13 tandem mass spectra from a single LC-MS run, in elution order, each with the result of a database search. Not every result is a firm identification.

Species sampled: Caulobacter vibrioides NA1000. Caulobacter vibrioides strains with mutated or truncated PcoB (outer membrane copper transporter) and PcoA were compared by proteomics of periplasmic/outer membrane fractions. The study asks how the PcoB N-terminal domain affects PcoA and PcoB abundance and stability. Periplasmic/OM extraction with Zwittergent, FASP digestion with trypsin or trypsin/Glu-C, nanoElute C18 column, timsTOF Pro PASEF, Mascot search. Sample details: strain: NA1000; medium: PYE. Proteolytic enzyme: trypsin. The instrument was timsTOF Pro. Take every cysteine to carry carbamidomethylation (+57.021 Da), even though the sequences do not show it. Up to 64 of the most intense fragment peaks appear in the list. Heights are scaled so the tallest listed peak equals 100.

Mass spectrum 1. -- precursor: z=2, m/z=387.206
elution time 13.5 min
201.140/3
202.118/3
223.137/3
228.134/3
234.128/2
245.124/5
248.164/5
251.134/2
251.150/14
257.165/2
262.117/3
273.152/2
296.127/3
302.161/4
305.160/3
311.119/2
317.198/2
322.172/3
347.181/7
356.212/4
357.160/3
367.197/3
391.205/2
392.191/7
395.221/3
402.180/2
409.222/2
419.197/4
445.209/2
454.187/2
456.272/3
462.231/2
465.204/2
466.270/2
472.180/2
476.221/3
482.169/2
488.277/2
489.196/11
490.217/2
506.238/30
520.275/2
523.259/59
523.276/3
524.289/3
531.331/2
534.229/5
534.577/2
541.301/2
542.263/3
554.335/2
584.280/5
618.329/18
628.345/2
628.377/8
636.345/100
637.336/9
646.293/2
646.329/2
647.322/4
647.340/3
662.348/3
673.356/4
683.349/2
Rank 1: no peptide assigned
Observed mass: 772.397 Da

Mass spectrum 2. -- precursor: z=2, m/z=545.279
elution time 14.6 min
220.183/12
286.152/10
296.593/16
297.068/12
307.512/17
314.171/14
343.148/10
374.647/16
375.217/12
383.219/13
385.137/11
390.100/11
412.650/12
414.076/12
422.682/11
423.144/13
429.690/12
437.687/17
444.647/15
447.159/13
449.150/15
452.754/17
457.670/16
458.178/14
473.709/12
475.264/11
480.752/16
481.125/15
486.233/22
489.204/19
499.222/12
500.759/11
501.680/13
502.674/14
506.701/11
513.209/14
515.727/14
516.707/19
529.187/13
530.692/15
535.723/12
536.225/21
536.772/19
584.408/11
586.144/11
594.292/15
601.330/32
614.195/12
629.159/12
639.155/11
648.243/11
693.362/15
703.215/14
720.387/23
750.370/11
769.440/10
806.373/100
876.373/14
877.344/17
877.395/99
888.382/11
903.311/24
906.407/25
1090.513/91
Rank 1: unknown
Observed mass: 1088.543 Da

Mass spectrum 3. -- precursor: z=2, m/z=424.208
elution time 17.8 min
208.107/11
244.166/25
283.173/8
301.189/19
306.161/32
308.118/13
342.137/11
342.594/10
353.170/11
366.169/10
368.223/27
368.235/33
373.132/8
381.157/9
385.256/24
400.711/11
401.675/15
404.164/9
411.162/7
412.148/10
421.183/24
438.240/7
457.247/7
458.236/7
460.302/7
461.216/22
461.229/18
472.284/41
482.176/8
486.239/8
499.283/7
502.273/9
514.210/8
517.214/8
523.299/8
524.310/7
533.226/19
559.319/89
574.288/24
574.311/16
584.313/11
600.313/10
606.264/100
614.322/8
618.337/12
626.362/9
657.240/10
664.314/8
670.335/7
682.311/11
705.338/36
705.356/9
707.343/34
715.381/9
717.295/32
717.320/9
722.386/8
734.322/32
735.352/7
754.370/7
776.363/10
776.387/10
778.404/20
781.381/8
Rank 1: AAMLCGPK 0.90
Theoretical neutral mass: 846.4092 Da; Explained intensity: 13%; Observed mass: 846.401 Da; Residues the ladder does not order: P7-K8
What each peak is: y6 at 705.34, y2 at 244.17, y4 at 461.22, y3 at 301.19, y5 at 574.31, y6++ at 353.17, y7 at 776.39

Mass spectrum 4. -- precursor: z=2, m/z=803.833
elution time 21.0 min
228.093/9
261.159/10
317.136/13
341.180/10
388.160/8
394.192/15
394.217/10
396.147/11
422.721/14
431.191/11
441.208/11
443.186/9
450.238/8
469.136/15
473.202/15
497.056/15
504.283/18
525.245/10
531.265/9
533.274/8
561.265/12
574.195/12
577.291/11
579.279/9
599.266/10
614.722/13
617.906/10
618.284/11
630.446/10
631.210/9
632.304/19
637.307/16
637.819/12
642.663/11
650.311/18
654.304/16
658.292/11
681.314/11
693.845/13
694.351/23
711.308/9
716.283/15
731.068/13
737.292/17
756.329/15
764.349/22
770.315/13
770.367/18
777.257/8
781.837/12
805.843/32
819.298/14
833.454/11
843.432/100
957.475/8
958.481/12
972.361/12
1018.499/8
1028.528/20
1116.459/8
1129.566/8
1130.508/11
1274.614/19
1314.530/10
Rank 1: none found
Observed mass: 1605.651 Da
Seems to contain ions of: GYIGSTANPQNTEVR (2+), giving b6 at 579.28, b7 at 650.31, y7 at 843.43, y8 at 957.48, y10 at 1129.57

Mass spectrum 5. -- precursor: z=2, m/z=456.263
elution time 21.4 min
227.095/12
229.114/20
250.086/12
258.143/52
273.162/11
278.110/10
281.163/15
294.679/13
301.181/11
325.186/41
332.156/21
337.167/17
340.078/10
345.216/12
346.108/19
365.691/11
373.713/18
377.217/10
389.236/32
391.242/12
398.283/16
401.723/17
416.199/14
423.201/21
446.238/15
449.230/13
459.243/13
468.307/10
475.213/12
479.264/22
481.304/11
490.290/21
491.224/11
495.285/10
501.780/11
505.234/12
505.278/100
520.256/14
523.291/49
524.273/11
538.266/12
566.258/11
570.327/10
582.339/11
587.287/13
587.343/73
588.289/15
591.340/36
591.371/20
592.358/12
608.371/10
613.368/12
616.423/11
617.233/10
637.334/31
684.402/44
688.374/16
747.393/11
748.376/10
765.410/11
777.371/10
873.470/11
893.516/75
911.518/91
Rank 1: unidentified
Observed mass: 910.511 Da

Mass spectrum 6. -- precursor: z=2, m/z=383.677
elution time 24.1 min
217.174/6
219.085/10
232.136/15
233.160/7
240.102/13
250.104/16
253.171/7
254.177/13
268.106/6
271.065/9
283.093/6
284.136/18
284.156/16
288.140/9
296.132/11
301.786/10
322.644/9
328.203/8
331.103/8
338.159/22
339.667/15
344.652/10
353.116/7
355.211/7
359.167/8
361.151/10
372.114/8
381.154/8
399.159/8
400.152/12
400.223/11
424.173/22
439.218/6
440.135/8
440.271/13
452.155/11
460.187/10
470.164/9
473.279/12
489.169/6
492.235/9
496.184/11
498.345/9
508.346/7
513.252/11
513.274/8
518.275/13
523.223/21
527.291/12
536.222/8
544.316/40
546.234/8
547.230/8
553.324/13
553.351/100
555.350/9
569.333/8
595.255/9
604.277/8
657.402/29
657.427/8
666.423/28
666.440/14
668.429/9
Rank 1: no peptide assigned
Observed mass: 765.339 Da

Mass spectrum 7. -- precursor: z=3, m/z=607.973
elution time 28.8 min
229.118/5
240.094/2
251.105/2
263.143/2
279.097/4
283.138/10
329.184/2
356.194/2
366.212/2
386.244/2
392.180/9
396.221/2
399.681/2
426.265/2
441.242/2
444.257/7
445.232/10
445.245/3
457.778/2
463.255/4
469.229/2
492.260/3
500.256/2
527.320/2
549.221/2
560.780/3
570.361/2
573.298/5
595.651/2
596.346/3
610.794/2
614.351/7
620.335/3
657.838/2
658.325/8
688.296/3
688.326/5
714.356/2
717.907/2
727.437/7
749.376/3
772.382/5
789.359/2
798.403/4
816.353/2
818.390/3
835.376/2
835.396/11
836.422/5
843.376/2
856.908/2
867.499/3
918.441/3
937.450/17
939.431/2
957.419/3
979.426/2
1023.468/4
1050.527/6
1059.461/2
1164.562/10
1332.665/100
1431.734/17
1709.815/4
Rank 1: not identified
Observed mass: 1820.897 Da
Seems to contain ions of: TVKGEVIASTFDEPATR (3+), giving y4 at 444.26, y5 at 573.30, b6 at 614.35, y6 at 688.33, b7 at 727.44, y7 at 835.40, y9 at 1023.47

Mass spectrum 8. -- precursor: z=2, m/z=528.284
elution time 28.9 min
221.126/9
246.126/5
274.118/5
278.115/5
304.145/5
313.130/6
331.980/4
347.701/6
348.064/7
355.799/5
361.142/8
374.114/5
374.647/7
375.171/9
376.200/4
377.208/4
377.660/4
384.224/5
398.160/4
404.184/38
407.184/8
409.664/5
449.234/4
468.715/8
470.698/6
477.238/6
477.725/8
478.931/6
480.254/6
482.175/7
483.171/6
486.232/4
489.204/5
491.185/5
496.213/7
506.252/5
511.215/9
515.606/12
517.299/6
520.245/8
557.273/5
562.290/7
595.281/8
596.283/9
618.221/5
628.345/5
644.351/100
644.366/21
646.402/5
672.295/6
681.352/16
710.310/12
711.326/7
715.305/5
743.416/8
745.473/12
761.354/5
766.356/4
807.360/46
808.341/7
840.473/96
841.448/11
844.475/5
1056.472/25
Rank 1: unidentified
Observed mass: 1054.553 Da

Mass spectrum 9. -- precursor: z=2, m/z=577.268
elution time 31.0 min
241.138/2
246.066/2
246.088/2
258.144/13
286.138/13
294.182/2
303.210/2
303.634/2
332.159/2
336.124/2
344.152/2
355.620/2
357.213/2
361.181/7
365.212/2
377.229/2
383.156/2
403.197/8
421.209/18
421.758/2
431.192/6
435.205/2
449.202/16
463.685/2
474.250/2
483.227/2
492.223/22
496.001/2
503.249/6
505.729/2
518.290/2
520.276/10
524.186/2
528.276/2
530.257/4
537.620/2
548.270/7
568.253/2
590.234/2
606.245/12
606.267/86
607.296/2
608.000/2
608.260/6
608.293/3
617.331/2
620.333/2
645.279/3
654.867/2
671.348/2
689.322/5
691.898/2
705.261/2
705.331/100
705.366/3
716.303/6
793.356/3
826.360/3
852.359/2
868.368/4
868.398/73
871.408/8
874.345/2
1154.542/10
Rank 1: unassigned
Observed mass: 1152.521 Da

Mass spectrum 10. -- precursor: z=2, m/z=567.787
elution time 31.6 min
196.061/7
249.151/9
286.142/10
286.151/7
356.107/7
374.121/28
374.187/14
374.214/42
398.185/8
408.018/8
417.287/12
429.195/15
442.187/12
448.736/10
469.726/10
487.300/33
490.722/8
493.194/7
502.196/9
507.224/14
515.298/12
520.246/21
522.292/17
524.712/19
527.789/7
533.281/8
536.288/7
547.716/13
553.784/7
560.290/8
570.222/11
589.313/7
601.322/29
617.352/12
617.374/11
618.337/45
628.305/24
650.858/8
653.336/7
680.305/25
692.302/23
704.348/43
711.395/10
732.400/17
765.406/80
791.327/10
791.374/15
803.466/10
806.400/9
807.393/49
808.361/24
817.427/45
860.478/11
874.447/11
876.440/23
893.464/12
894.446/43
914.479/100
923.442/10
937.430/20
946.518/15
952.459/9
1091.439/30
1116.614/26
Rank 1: no confident match
Observed mass: 1133.559 Da

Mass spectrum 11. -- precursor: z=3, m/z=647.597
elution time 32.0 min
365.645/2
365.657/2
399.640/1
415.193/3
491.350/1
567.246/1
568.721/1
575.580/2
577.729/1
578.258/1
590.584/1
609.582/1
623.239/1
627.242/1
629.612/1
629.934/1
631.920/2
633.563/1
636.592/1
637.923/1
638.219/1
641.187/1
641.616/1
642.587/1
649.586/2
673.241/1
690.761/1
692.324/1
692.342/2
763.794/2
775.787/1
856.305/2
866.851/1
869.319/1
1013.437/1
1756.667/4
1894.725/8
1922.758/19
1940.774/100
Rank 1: unassigned
Observed mass: 1939.769 Da

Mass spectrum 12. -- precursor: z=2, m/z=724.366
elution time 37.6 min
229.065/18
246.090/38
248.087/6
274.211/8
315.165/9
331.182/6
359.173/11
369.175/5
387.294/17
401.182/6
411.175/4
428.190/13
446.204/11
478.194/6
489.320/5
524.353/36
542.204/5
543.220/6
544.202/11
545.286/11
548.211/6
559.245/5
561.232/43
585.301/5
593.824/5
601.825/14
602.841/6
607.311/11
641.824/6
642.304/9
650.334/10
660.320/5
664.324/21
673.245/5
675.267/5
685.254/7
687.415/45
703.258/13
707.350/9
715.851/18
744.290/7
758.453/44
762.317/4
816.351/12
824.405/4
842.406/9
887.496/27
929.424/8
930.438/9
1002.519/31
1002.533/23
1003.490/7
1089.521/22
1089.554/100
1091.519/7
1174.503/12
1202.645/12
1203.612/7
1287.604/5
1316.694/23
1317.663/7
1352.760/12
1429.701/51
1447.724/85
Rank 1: not identified
Observed mass: 1446.717 Da

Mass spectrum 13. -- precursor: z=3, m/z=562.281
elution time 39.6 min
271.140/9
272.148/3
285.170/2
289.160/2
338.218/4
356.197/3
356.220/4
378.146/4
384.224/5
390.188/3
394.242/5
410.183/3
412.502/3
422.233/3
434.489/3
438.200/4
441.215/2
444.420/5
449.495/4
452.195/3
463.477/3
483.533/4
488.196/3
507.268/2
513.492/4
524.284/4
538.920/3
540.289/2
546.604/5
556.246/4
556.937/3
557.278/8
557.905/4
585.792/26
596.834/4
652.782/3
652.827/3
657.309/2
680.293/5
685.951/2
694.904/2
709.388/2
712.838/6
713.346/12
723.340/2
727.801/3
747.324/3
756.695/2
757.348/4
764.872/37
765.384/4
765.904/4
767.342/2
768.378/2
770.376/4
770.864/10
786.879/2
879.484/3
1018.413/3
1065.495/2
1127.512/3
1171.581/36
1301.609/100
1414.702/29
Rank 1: no confident match
Observed mass: 1683.821 Da